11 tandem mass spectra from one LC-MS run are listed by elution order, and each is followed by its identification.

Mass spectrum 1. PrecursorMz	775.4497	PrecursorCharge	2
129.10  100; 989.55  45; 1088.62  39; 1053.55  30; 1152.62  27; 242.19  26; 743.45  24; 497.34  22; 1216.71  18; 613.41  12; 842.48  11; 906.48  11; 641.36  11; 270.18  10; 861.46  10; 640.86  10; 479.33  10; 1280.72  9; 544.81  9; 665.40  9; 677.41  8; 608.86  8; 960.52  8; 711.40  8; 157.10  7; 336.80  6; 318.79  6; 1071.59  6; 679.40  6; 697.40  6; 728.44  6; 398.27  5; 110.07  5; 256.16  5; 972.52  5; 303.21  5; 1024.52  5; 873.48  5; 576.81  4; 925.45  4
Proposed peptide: GVIKVFNDM[+15.9949]KVRK (99%)
Peak assignments: 129.10: a2, 157.10: b2, 242.19: a3, 270.18: b3, 303.21: y2, 398.27: b4, 479.33: b5-18, 497.34: b5, 544.81: y9-64^2, 576.81: y9^2, 608.86: y10-64^2, 613.41: y5-64, 640.86: y10^2, 641.36: y10^2+i, 665.40: y11-64^2, 677.41: y5, 697.40: y11^2, 728.44: y6-64, 743.45: prec-64^2, 842.48: y7-64, 873.48: b8, 906.48: y7, 989.55: y8-64, 1053.55: y8, 1088.62: y9-64, 1152.62: y9, 1216.71: y10-64, 1280.72: y10

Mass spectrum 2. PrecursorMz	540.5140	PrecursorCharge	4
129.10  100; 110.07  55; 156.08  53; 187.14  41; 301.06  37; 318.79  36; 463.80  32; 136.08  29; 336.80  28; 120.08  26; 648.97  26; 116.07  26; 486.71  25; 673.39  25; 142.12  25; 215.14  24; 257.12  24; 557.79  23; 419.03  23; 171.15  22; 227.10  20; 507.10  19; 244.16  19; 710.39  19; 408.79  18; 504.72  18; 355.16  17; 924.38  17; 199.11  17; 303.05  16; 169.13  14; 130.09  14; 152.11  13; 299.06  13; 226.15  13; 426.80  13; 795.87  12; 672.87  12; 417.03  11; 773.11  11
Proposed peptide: LTPEQWKSHKSYSCQVTH (90%)
Peak assignments: 110.07: imm(H), 136.08: imm(Y), 156.08: y1, 187.14: a2, 215.14: b2, 257.12: y2, 355.16: int(PEQ), 648.97: y16^3, 795.87: y13^2, 924.38: y8

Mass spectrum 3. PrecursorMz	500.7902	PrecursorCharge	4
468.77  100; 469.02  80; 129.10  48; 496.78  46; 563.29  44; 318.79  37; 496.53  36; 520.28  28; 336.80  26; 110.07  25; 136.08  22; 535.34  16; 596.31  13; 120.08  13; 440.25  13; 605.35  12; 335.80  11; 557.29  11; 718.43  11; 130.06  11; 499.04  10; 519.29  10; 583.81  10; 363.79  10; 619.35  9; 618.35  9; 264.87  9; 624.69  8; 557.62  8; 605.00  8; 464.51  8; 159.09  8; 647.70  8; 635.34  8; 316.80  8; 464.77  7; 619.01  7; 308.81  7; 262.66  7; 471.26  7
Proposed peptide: RNPRQINWTVLYRRK (90%)
Peak assignments: 129.10: y1-18, 136.08: imm(Y), 159.09: imm(W), 262.66: b4^2, 440.25: b7^2, 496.53: prec-17^4, 496.78: prec-17^4+i, 583.81: b9^2, 605.35: y4-17, 618.35: y9^2, 635.34: b5-17, 718.43: y5-17

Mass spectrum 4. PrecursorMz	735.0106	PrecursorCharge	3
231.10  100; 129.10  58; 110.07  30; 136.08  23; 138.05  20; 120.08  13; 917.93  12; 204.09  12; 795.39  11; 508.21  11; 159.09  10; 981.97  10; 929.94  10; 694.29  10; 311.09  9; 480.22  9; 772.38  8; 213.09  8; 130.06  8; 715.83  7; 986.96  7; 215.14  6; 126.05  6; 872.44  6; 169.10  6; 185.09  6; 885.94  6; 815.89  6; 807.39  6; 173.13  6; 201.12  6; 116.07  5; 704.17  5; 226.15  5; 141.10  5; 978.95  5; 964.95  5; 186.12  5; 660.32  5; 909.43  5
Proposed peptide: DSPAHWAQKGSHQISLDNPD (90%)
Peak assignments: 110.07: imm(H), 141.10: int(PA-28), 159.09: imm(W), 169.10: int(PA), 173.13: int(IS-28), 185.09: int(SP), 186.12: int(KG), 201.12: int(IS), 213.09: y2-18, 231.10: y2, 480.22: a5, 508.21: b5, 694.29: b6, 715.83: b13^2, 772.38: b14^2, 807.39: b15-17^2, 815.89: b15^2, 872.44: b16^2, 929.94: b17^2, 986.96: b18^2

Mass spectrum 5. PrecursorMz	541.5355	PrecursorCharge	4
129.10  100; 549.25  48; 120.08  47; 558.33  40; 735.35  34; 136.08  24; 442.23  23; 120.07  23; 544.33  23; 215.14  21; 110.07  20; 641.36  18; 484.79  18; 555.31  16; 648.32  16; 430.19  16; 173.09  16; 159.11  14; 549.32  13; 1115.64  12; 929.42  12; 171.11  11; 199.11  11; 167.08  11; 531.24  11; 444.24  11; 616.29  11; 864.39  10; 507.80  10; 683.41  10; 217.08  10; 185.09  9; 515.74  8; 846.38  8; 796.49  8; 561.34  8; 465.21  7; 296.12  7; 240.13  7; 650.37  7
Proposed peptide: TPKDIKLTAFPSESVKEGDT (99%)
Peak assignments: 120.07: y1, 120.08: imm(F), 167.08: int(PS-18), 171.11: a2, 173.09: int(TA), 185.09: int(PS), 199.11: b2, 215.14: int(LT), 217.08: y2-18, 430.19: int(KEGD), 442.23: b4, 444.24: int(ESVK), 484.79: b9^2, 515.74: y10-18^2, 531.24: y5-18, 549.25: y5, 549.32: b10-18^2, 555.31: b5, 558.33: b10^2, 641.36: b12-18^2, 648.32: y6, 650.37: b12^2, 683.41: b6, 735.35: y7, 796.49: b7, 846.38: y8-18, 864.39: y8, 1115.64: b10

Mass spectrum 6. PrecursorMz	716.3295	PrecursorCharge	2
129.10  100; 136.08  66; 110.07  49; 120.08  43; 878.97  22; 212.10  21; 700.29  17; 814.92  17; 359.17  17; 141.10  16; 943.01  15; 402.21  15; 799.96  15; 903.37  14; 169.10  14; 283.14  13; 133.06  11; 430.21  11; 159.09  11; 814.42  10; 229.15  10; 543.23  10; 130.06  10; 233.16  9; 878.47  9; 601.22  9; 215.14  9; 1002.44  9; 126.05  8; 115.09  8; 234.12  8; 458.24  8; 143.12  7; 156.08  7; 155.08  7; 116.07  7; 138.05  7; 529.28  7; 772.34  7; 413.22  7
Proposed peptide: APNFVMSAAHCVAN (99%)
Peak assignments: 110.07: imm(H), 120.08: imm(F), 133.06: y1, 141.10: a2, 169.10: b2, 283.14: b3, 359.17: int(PNF), 402.21: a4, 430.21: b4, 458.24: int(PNFV), 529.28: b5, 543.23: y5, 772.34: y8, 903.37: y9, 1002.44: y10

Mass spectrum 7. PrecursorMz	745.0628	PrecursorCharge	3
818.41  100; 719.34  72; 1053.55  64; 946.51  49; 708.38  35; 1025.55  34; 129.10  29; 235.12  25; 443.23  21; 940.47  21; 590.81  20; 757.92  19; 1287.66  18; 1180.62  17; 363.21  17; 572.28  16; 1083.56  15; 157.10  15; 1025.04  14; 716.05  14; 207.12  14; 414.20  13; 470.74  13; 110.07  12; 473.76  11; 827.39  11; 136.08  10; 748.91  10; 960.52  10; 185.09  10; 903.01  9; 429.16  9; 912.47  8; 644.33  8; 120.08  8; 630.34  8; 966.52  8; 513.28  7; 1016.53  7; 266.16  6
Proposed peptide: SPEDLERLLPHKVFEGNRP (99%)
Peak assignments: 110.07: imm(H), 120.08: imm(F), 157.10: a2, 185.09: b2, 207.12: int(PH-28), 235.12: int(PH), 266.16: int(HK), 363.21: int(PHK), 414.20: b7^2, 429.16: b4, 443.23: y4, 470.74: b8^2, 473.76: y8^2, 572.28: y5, 590.81: y10^2, 644.33: b11^2, 708.38: b12^2, 716.05: y18^3, 719.34: y6, 748.91: b13-18^2, 757.92: b13^2, 818.41: y7, 827.39: b7, 903.01: y15^2, 912.47: a8, 940.47: b8, 946.51: y8, 960.52: y16^2, 1016.53: y17-17^2, 1025.04: y17^2, 1025.55: a9, 1053.55: b9, 1083.56: y9, 1180.62: y10, 1287.66: b11

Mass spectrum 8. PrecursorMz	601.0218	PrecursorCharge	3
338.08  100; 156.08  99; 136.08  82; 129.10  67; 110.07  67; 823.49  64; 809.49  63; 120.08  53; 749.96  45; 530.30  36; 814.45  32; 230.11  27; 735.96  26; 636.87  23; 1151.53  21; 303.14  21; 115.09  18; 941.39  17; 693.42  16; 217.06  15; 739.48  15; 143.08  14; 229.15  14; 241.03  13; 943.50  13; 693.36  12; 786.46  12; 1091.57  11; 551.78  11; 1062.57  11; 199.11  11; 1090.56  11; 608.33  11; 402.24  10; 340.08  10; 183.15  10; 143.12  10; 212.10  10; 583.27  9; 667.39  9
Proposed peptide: KRIVIEYVDRIIFH (90%)
Peak assignments: 110.07: imm(H), 120.08: imm(F), 136.08: imm(Y), 156.08: y1, 303.14: y2, 636.87: b10^2, 739.48: b6, 749.96: b12^2, 823.49: b13^2, 1062.57: y8

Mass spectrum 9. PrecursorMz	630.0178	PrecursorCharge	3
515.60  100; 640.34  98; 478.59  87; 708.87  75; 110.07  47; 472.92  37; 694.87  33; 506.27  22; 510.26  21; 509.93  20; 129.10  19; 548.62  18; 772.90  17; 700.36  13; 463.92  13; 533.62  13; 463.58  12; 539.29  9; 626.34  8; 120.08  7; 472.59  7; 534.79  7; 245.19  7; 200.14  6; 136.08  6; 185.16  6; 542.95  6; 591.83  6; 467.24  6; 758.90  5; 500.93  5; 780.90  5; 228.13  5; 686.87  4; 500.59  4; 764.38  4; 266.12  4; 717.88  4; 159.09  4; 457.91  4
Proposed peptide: ERPRLWVMPNHQVLL (90%)
Peak assignments: 110.07: imm(H), 159.09: imm(W), 245.19: y2, 534.79: b8^2, 640.34: b10^2, 700.36: b11-17^2, 708.87: b11^2, 764.38: b12-17^2, 772.90: b12^2

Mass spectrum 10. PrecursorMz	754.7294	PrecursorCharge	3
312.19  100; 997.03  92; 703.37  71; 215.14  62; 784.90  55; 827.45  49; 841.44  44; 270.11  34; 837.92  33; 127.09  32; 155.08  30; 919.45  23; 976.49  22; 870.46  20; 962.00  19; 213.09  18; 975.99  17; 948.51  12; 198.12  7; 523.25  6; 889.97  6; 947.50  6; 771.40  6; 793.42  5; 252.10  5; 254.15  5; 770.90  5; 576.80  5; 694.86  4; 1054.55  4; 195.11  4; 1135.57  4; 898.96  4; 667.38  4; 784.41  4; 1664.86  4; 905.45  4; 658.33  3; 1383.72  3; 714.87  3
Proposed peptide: GPDPGVPAYRFVRFDYIPPV (90%)
Peak assignments: 127.09: a2, 155.08: b2, 195.11: int(PP), 213.09: int(PD), 215.14: y2, 252.10: b3-18, 254.15: int(PGV), 270.11: b3, 312.19: y3, 523.25: b6, 703.37: y6, 771.40: b14-18^2, 837.92: b15^2, 870.46: y14^2, 919.45: b16^2, 948.51: y16^2, 975.99: b17^2, 976.49: b17^2+i, 997.03: y17^2, 1054.55: y18^2

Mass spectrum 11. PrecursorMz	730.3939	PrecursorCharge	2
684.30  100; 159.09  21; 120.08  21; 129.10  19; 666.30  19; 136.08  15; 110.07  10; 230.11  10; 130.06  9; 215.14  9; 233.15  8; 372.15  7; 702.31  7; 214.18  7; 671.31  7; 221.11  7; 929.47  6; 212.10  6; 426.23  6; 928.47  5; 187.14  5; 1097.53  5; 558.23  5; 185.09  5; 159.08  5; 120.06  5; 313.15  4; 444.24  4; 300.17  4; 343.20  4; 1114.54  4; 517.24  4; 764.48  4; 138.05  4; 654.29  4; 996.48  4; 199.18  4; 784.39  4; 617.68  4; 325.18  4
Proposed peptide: TGATLINEQWLLT (99%)
Peak assignments: 120.06: y1, 159.08: b2, 159.09: imm(W), 212.10: b3-18, 215.14: y2-18, 230.11: b3, 233.15: y2, 313.15: b4-18, 343.20: int(GATL), 372.15: int(NEQ), 426.23: b5-18, 444.24: b5, 558.23: int(NEQW), 928.47: b9, 929.47: b9+i, 1114.54: b10

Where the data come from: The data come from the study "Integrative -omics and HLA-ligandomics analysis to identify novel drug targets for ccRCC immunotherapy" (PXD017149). This one is from Homo sapiens. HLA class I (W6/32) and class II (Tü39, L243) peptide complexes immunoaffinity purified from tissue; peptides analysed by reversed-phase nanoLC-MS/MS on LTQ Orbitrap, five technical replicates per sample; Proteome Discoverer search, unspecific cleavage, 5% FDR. Sample conditions: material: tumor tissue; clinical group: clear cell renal cell carcinoma; extract: HLA class II peptides (Tü39 and L243 immunoprecipitation). Enzyme field: none; sample not digested. The spectra come from LTQ Orbitrap, and fragmentation was by HCD.